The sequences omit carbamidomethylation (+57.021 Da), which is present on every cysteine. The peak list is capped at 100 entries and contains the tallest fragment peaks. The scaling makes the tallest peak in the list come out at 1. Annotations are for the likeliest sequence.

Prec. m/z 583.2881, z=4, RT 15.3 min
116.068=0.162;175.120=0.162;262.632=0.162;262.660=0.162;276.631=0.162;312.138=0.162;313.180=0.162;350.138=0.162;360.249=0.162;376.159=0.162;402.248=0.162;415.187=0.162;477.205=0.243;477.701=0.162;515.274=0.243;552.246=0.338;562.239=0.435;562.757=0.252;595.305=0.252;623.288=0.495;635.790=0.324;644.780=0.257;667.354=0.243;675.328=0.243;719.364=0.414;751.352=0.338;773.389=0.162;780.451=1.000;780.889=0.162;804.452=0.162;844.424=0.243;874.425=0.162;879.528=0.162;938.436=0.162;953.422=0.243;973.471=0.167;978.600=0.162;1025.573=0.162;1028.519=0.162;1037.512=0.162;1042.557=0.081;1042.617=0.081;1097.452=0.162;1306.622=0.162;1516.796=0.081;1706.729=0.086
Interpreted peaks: y1 +R at 175.120; b3 +REE at 415.187; b4 +H at 552.246; b4 2+ at 276.631; b5 +A at 623.288; b6 +Q at 751.352; b8 +SD at 953.422; b8 2+ at 477.205; b11 2+ +STF at 644.780; y7-CH4SO at 780.451; y9-NH3 at 1025.573; b10-H2O 2+ at 562.239
Candidates, best first:
#1 REEHAQSDSTFVVIM(ox)SHGKR (0.90)
Formula: C97H156N32O33S; Theoretical neutral mass: 2329.1233 Da; Error: -0.0 ppm; Share of listed intensity explained: 40%; Backbone bonds with an ion: 7 of 19; Protein match: Caspase a-like (LOC109079016, A0A9Q9X8Z8); Residues: 222-241; Species: Cyprinus carpio; Order taken from the database: R1-E3, S7-D8, S9-F11, V12-K19

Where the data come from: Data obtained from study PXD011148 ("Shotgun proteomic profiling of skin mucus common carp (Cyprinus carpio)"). Sample species: Cyprinus carpio. Proteins were digested with trypsin. Acquisition instrument: TripleTOF 5600.